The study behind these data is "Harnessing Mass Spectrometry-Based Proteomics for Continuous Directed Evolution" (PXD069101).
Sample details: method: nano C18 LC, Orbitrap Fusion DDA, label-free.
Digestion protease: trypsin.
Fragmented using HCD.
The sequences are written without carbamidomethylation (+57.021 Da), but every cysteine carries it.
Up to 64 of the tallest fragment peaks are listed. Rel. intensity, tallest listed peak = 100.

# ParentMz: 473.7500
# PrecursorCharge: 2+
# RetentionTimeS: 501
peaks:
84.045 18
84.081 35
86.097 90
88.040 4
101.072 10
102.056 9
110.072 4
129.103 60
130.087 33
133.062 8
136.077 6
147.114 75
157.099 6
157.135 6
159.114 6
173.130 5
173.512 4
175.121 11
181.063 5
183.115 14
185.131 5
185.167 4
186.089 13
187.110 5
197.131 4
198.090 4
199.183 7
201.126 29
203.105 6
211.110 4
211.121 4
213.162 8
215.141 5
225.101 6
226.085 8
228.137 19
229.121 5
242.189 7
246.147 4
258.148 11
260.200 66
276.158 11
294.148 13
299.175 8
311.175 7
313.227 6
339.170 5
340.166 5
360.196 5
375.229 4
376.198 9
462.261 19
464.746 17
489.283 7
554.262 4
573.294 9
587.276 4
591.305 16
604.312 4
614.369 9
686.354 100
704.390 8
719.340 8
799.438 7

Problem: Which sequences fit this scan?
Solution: QNIESVEK
P(correct): 0.99

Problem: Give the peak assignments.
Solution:
147.114	y1
276.158	y2
375.229	y3
462.261	y4
591.305	y5
704.390	y6
129.103	y1-H2O
130.087	y1-NH3
258.148	y2-H2O
573.294	y5-H2O
225.101	b2-H2O
226.085	b2-NH3
339.170	b3-NH3
554.262	b5-H2O
101.072	a1
464.746	parent-H2O++
84.045	immonium E-H2O
84.081	immonium K-NH3
86.097	immonium L/I
102.056	immonium E

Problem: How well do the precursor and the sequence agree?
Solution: Theoretical m/z 473.7456; mass error +9.2 ppm.

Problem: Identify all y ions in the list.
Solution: y1, y2, y3, y4, y5 and y6.